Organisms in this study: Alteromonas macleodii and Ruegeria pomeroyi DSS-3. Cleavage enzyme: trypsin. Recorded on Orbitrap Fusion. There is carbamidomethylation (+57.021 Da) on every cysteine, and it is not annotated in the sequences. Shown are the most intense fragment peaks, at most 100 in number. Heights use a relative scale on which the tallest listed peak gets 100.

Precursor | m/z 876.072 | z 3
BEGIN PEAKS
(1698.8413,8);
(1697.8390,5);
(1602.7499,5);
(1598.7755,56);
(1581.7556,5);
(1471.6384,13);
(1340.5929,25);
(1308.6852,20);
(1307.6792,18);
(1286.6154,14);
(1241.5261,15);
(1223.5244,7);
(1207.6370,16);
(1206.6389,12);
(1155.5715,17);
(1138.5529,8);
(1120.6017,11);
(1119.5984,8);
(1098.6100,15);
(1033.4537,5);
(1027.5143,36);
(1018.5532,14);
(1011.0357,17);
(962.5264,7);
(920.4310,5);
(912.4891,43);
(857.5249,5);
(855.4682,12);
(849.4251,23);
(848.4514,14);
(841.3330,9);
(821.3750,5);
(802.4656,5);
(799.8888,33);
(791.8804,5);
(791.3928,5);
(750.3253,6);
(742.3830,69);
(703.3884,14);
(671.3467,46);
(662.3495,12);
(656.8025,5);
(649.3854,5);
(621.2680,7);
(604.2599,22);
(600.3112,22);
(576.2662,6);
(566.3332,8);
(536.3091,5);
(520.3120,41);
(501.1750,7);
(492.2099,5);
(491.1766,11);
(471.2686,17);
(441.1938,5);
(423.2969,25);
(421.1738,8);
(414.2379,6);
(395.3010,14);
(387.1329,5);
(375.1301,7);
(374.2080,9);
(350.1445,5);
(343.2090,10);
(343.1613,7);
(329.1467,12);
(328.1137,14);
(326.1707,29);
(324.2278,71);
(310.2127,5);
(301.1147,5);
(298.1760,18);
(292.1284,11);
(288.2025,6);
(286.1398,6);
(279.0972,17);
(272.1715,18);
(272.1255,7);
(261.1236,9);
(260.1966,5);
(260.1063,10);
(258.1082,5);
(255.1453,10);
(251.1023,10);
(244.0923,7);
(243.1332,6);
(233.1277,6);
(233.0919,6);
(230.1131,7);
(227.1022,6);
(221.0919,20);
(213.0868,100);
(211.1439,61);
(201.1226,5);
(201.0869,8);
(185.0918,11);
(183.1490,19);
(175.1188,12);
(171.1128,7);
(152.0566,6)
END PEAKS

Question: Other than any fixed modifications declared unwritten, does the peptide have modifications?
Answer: No reportable modification.

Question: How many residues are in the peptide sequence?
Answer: 25 residues.

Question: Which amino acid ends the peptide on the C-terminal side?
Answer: That is arginine (R).

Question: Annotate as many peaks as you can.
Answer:
175.1188: y1
221.0919: b2
255.1453: y2-NH3
258.1082: int. GAE
272.1255: int. AEA
272.1715: y2
286.1398: int. DGL
292.1284: b3
301.1147: int. QDG
329.1467: int. AEQ
343.2090: y3
350.1445: int. PDH
375.1301: int. MQD
421.1738: b4
471.2686: y4
492.2099: b5
600.3112: y5
621.2680: b12²⁺
671.3467: y6
742.3830: y7
855.4682: y8
912.4891: y9
1027.5143: y10
1138.5529: y11-NH3
1155.5715: y11
1223.5244: b12-H2O
1241.5261: b12
1286.6154: y12
1340.5929: b13
1471.6384: b14

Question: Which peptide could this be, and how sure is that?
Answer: YGAEAPDHPMTAVMQDGLAAEQAPR
P(correct): 99%
Alternative assignments: none close
Further peaks fit a co-eluting peptide: YDPDIPLIVPECNPQAVHGYAKK, charge 3, m/z 875.45; its peaks: b2 279.0972, b4 491.1766, y5 566.3332, b5 604.2599, y6 703.3884, y10 1098.6100, y14 1598.7755, y15 1697.8390